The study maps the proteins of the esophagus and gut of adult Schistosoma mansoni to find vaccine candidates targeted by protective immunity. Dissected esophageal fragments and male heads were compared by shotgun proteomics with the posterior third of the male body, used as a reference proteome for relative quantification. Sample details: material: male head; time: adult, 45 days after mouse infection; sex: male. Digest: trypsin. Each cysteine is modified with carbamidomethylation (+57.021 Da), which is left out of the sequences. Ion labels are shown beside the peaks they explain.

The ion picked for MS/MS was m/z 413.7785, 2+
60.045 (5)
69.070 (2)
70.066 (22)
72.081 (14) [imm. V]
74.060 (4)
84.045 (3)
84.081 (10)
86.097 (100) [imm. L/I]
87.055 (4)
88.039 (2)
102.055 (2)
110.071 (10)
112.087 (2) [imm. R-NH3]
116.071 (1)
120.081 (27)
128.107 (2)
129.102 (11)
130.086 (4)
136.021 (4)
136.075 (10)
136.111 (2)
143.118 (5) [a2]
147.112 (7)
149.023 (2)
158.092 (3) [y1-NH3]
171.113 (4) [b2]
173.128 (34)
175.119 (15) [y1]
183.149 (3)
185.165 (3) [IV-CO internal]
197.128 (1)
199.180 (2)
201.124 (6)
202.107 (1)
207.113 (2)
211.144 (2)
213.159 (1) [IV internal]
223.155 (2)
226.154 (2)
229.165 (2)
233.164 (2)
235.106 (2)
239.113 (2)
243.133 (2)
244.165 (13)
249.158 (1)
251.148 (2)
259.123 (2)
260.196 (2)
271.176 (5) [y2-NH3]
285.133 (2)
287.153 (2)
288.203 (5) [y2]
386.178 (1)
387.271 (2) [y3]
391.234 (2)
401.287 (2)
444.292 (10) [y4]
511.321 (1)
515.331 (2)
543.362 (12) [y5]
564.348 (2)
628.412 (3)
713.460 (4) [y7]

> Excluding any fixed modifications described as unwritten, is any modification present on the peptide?
No, none.

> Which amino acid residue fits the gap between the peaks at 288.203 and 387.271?
It works out to 99.068, which fits valine (V) (residue mass 99.068).

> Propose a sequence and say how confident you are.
{"LGIVGVLR": 0.99}

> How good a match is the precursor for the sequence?
The expected m/z is 413.7791, making the error -1.4 ppm.

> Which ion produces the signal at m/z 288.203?
m/z 288.203, ion y2, the last 2 residues (LR), charge 1+.

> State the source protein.
NADH-ubiquinone oxidoreductase chain 4 (ND4, Q9MD45), residues 208 to 215.